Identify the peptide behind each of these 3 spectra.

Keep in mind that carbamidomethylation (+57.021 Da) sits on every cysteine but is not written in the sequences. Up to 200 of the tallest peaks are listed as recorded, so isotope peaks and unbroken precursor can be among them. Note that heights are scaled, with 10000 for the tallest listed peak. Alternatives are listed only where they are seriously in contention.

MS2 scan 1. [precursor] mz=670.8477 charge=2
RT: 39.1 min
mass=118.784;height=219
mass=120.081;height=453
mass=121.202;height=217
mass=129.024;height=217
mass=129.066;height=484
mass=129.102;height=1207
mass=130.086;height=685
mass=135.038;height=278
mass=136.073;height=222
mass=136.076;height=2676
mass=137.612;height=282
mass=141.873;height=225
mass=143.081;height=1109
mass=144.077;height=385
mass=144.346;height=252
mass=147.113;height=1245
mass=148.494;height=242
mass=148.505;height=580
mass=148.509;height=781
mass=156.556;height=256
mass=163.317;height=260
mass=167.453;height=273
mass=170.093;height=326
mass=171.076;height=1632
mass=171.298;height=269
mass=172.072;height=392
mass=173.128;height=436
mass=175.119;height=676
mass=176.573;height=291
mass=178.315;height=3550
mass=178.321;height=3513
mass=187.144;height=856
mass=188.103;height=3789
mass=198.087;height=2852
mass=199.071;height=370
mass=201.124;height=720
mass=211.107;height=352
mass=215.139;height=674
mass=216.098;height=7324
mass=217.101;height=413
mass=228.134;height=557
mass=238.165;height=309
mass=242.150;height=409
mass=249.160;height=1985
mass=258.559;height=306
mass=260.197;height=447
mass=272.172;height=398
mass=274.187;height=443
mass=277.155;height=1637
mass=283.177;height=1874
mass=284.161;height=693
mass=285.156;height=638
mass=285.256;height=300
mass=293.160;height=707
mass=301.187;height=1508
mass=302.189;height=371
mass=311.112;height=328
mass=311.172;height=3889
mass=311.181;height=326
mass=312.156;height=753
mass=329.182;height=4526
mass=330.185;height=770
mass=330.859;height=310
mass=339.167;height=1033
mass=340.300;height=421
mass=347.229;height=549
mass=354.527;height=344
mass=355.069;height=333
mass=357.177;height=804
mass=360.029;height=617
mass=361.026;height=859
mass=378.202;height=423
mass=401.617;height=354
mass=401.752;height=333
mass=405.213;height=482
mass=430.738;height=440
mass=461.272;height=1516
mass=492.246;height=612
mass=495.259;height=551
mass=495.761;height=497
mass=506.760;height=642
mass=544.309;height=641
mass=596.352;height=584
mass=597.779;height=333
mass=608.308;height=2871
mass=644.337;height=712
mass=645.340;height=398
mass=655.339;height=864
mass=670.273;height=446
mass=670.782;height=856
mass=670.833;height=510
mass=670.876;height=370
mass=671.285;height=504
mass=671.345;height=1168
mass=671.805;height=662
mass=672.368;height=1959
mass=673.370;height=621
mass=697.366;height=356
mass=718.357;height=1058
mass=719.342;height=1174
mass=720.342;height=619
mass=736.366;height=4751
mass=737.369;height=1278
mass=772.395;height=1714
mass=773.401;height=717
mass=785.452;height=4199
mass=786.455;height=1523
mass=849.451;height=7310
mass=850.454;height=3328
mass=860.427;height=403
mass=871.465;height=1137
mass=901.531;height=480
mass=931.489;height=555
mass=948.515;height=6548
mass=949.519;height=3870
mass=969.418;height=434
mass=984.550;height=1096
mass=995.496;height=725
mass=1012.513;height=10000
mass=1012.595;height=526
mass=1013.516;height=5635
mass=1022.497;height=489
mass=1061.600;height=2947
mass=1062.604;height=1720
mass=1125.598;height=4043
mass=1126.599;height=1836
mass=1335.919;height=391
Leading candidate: NTLYLQM(+15.99)NSLK
Probability correct: 0.99
Not ruled out: n/a
Intensity explained: 70% | Cleavages seen: 9 of 10 | Measured neutral mass: 1339.681 Da
Peaks accounted for: y1 = 147.113, y2 = 260.197, y3 = 347.229, y4 = 461.272, y5 = 608.308, y6 = 736.366, y7 = 849.451, y8 = 1012.513, y8++ = 506.760, y9 = 1125.598, b2 = 216.098, b3 = 329.182, b4 = 492.246, y1-H2O = 129.102, y1-NH3 = 130.086, y5-CH4SO = 544.309, y6-CH4SO = 672.368, y6-H2O = 718.357, y6-NH3 = 719.342, y7-CH4SO = 785.452, y8-CH4SO = 948.515, y8-NH3 = 995.496, y9-CH4SO = 1061.600, b2-H2O = 198.087, b2-NH3 = 199.071, b3-H2O = 311.172, b3-NH3 = 312.156, a2 = 188.103, a3 = 301.187, SL-CO internal = 173.128, TL-CO internal = 187.144, SL internal = 201.124, TL internal = 215.139, LQ internal = 242.150, LY-CO internal = 249.160, LY internal = 277.155, TLY internal = 378.202, YLQ internal = 405.213, Y immonium = 136.076, b2 13C = 217.101, a3 13C = 302.189, b3 13C = 330.185, y6-CH4SO 13C = 673.370, y6-NH3 13C = 720.342, y6 13C = 737.369, y7-CH4SO 13C = 786.455, y7 13C = 850.454, y8-CH4SO 13C = 949.519, y8 13C = 1013.516, y9-CH4SO 13C = 1062.604, y9 13C = 1126.599

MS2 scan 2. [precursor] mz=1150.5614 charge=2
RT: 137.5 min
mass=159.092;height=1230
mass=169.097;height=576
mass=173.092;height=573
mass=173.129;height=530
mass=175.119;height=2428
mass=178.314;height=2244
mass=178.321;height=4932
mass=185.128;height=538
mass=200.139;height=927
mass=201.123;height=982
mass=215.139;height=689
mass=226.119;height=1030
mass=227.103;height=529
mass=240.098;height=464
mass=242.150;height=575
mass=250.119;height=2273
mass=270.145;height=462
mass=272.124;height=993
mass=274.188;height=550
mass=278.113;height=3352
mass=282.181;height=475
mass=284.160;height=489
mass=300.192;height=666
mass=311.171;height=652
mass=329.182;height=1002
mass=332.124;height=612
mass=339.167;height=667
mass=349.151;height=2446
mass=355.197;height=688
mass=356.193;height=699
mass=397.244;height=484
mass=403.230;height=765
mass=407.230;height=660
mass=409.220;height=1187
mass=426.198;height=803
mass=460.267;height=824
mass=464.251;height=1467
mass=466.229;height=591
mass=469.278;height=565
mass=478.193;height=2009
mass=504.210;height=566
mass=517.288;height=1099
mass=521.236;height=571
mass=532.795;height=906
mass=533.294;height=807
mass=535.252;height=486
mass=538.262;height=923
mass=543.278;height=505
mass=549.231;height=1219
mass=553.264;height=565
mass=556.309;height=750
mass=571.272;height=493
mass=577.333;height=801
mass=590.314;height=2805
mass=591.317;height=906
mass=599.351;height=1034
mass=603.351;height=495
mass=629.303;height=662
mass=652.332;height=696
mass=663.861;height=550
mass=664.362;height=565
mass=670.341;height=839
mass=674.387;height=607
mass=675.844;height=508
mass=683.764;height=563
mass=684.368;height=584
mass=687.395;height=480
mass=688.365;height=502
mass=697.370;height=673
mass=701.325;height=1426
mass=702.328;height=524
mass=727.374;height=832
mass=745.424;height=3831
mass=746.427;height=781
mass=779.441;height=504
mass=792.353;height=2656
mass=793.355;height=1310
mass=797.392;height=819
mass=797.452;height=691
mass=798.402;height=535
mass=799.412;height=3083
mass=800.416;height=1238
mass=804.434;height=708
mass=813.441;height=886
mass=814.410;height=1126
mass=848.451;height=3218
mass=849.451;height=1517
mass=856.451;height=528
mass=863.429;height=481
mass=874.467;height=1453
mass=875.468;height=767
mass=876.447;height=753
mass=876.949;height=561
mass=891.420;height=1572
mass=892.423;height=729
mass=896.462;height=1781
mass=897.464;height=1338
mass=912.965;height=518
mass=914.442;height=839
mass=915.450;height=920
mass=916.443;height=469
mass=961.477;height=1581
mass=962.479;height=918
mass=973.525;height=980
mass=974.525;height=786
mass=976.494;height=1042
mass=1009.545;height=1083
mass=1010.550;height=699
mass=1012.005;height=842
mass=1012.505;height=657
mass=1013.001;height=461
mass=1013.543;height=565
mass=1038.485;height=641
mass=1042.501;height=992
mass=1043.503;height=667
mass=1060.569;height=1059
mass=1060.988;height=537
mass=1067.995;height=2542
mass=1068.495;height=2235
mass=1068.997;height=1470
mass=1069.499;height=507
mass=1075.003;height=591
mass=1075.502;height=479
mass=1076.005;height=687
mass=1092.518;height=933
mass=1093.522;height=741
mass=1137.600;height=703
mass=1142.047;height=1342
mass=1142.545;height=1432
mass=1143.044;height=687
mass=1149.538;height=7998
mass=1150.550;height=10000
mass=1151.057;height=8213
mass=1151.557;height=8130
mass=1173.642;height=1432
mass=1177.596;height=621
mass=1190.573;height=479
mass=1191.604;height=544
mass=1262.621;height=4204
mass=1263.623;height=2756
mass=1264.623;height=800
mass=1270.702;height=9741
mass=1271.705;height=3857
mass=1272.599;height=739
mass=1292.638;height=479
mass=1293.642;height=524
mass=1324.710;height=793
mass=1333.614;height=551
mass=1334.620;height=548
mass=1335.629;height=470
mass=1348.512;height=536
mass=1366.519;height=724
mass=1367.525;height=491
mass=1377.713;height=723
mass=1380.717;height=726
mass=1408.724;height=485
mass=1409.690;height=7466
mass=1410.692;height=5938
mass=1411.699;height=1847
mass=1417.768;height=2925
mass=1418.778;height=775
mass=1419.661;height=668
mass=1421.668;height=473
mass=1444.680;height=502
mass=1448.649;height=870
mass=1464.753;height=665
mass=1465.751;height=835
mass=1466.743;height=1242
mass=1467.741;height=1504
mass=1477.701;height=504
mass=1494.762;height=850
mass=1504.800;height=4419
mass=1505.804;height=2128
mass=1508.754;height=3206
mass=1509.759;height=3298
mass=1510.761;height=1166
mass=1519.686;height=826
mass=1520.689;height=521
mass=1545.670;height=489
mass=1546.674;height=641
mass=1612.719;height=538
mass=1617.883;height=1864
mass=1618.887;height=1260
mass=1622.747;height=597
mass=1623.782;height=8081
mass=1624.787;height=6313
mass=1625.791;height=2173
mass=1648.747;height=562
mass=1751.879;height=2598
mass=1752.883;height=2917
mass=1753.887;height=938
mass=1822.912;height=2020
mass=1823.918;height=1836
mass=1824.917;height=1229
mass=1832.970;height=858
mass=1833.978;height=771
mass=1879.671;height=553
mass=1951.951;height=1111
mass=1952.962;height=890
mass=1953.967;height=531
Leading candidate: NYAEAKDVFLGMFLYEYAR
Probability correct: 0.99
Not ruled out: n/a
Intensity explained: 46% | Cleavages seen: 15 of 18 | Measured neutral mass: 2299.108 Da
Peaks accounted for: y1 = 175.119, y3 = 409.220, y4 = 538.262, y5 = 701.325, y6 = 814.410, y7 = 961.477, y8 = 1092.518, y10 = 1262.621, y11 = 1409.690, y12 = 1508.754, y13 = 1623.782, y14 = 1751.879, y14++ = 876.447, y15 = 1822.912, y16 = 1951.951, y17++ = 1012.005, b2 = 278.113, b3 = 349.151, b4 = 478.193, b5 = 549.231, b7 = 792.353, b8 = 891.420, b9 = 1038.485, y4-NH3 = 521.236, b3-NH3 = 332.124, b11-H2O = 1190.573, a2 = 250.119, a8 = 863.429, p-NH3++ = 1142.047, p++ = 1150.550, AEA internal = 272.124, EAK-H2O internal = 311.171, EAK internal = 329.182, FLYE internal = 553.264, y5 13C = 702.328, b7 13C = 793.355, y14++ 13C = 876.949, b8 13C = 892.423, y7 13C = 962.479, y17++ 13C = 1012.505, y17++ 13C2 = 1013.001, y8 13C = 1093.522, p-NH3++ 13C = 1142.545, p-NH3++ 13C2 = 1143.044, p++ 13C = 1151.057, p++ 13C2 = 1151.557, y10 13C = 1263.623, y10 13C2 = 1264.623, y11 13C = 1410.692, y11 13C2 = 1411.699, y12 13C = 1509.759, y12 13C2 = 1510.761, y13 13C = 1624.787, y13 13C2 = 1625.791, y14 13C = 1752.883, y14 13C2 = 1753.887, y15 13C = 1823.918, y15 13C2 = 1824.917, y16 13C = 1952.962, y16 13C2 = 1953.967

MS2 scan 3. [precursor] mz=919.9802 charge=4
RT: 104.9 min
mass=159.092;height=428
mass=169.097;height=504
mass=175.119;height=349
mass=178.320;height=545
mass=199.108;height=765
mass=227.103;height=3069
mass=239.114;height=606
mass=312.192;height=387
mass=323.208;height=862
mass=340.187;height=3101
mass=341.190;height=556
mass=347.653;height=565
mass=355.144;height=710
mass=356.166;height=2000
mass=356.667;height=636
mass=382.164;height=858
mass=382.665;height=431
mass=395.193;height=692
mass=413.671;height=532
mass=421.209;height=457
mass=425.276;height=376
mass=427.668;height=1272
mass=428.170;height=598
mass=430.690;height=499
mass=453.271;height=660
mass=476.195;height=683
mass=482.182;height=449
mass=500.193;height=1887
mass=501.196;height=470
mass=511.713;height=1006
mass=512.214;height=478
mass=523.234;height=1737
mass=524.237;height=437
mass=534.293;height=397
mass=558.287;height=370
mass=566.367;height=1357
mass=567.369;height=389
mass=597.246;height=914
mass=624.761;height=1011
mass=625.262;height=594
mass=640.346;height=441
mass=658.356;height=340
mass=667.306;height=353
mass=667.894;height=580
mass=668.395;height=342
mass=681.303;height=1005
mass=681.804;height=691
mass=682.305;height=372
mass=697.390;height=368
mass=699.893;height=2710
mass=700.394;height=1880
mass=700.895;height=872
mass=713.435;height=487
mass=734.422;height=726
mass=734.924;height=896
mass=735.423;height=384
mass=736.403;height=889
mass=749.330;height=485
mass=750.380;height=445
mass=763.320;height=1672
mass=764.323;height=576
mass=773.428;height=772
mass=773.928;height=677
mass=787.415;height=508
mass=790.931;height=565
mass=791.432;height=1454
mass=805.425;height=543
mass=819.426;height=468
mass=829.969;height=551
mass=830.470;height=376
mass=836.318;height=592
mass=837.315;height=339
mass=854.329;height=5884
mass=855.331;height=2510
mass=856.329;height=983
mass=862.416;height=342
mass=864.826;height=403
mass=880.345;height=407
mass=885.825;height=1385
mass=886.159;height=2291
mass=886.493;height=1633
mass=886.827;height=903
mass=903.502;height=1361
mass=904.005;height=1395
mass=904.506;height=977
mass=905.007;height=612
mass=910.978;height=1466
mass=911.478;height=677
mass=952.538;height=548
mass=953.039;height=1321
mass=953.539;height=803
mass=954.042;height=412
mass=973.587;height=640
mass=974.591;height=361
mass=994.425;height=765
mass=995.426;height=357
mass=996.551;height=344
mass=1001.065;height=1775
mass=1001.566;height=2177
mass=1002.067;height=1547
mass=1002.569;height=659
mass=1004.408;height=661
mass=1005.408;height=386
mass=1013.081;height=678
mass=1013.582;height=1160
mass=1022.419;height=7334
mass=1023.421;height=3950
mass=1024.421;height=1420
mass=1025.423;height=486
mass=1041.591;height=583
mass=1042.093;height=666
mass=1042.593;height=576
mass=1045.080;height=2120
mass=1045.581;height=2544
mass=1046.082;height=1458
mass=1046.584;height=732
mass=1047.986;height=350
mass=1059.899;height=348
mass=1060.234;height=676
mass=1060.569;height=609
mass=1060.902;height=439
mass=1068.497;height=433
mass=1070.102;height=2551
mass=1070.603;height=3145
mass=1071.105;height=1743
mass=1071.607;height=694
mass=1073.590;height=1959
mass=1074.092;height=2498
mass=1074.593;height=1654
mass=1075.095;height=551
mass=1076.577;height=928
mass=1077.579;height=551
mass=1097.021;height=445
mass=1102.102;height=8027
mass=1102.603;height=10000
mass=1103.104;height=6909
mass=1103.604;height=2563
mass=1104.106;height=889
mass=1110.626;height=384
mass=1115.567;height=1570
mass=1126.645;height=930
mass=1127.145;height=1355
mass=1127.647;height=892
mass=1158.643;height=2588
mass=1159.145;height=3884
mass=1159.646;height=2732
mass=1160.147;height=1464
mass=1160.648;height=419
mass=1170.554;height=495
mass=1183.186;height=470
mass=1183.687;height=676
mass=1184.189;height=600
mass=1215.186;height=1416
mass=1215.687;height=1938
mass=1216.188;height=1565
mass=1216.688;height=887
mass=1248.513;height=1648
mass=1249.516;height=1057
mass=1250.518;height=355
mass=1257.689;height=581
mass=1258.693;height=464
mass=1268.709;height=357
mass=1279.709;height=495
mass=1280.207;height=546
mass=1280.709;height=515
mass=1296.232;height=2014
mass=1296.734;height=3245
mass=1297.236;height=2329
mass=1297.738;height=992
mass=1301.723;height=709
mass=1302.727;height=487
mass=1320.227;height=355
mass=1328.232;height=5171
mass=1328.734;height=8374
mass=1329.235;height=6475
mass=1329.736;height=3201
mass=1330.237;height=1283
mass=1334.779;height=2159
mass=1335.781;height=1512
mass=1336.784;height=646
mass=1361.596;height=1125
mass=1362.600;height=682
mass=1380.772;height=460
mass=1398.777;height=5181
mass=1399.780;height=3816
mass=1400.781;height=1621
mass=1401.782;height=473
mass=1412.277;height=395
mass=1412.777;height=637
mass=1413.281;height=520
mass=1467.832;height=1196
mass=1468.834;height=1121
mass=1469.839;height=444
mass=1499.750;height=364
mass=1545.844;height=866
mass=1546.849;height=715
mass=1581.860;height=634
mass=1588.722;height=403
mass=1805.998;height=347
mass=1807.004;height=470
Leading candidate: THTCPPCPAPELLGGPSVFLFPPKPKDTLM(+15.99)ISR
Probability correct: 0.90
Not ruled out: n/a
Intensity explained: 83% | Cleavages seen: 23 of 32 | Measured neutral mass: 3675.892 Da
Peaks accounted for: y1 = 175.119, y6 = 736.403, y9 = 1076.577, y11 = 1301.723, y12 = 1398.777, y12++ = 699.893, y13 = 1545.844, y13++ = 773.428, y14++ = 829.969, y15 = 1805.998, y15++ = 903.502, y16++ = 953.039, y17++ = 996.551, y18++ = 1045.080, y19++ = 1073.590, y20++ = 1102.102, y21++ = 1158.643, y22++ = 1215.186, y23++ = 1279.709, y24++ = 1328.232, y24+++ = 885.825, y26++ = 1412.277, y29+++ = 1059.899, b2 = 239.114, b4 = 500.193, b5 = 597.246, b6++ = 347.653, b7 = 854.329, b7++ = 427.668, b8++ = 476.195, b9 = 1022.419, b9++ = 511.713, b11 = 1248.513, b11++ = 624.761, b12 = 1361.596, b12++ = 681.303, b15 = 1588.722, y12-CH4SO = 1334.779, y12-H2O = 1380.772, y12-CH4SO++ = 667.894, y18-CH4SO++ = 1013.081, y19-CH4SO++ = 1041.591, y20-CH4SO++ = 1070.102, y21-CH4SO++ = 1126.645, y22-CH4SO++ = 1183.186, y24-CH4SO++ = 1296.232, b4-H2O = 482.182, b7-H2O = 836.318, b9-H2O = 1004.408, a9 = 994.425, PA internal = 169.097, PE-CO internal = 199.108, PE internal = 227.103, PPK internal = 323.208, PEL internal = 340.187, CPP internal = 355.144, PAPE internal = 395.193, PELL internal = 453.271, PPCPA internal = 523.234, PEL internal 13C = 341.190, b7++ 13C = 428.170, b4 13C = 501.196, b9++ 13C = 512.214, PPCPA internal 13C = 524.237, b11++ 13C = 625.262, y12-CH4SO++ 13C = 668.395, b12++ 13C = 681.804, b12++ 13C2 = 682.305, y12++ 13C = 700.394, y12++ 13C2 = 700.895, y13++ 13C = 773.928, y14++ 13C = 830.470, b7-H2O 13C = 837.315, b7 13C = 855.331, b7 13C2 = 856.329, y24+++ 13C = 886.159, y24+++ 13C2 = 886.493, y24+++ 13C3 = 886.827, y15++ 13C = 904.005, y15++ 13C2 = 904.506, y15++ 13C3 = 905.007, y16++ 13C = 953.539, y16++ 13C2 = 954.042, a9 13C = 995.426, b9-H2O 13C = 1005.408, y18-CH4SO++ 13C = 1013.582, b9 13C = 1023.421, b9 13C2 = 1024.421, b9 13C3 = 1025.423, y19-CH4SO++ 13C = 1042.093, y19-CH4SO++ 13C2 = 1042.593, y18++ 13C = 1045.581, y18++ 13C2 = 1046.082, y18++ 13C3 = 1046.584, y29+++ 13C = 1060.234, y29+++ 13C2 = 1060.569, y29+++ 13C3 = 1060.902, y20-CH4SO++ 13C = 1070.603, y20-CH4SO++ 13C2 = 1071.105, y20-CH4SO++ 13C3 = 1071.607, y19++ 13C = 1074.092, y19++ 13C2 = 1074.593, y19++ 13C3 = 1075.095, y9 13C = 1077.579, y20++ 13C = 1102.603, y20++ 13C2 = 1103.104, y20++ 13C3 = 1103.604, y21-CH4SO++ 13C = 1127.145, y21-CH4SO++ 13C2 = 1127.647, y21++ 13C = 1159.145, y21++ 13C2 = 1159.646, y21++ 13C3 = 1160.147, y22-CH4SO++ 13C = 1183.687, y22-CH4SO++ 13C2 = 1184.189, y22++ 13C = 1215.687, y22++ 13C2 = 1216.188, y22++ 13C3 = 1216.688, b11 13C = 1249.516, b11 13C2 = 1250.518, y23++ 13C = 1280.207, y23++ 13C2 = 1280.709, y24-CH4SO++ 13C = 1296.734, y24-CH4SO++ 13C2 = 1297.236, y24-CH4SO++ 13C3 = 1297.738, y11 13C = 1302.727, y24++ 13C = 1328.734, y24++ 13C2 = 1329.235, y24++ 13C3 = 1329.736, y12-CH4SO 13C = 1335.781, y12-CH4SO 13C2 = 1336.784, b12 13C = 1362.600, y12 13C = 1399.780, y12 13C2 = 1400.781, y12 13C3 = 1401.782, y26++ 13C = 1412.777, y26++ 13C2 = 1413.281, y13 13C = 1546.849, y15 13C = 1807.004

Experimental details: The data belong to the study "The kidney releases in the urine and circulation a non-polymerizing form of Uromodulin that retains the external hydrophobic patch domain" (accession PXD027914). The sample originates from Homo sapiens. Sample conditions: method: Orbitrap Fusion Lumos, trypsin digest, EThcD. For digestion, trypsin was used. Fragmentation | HCD.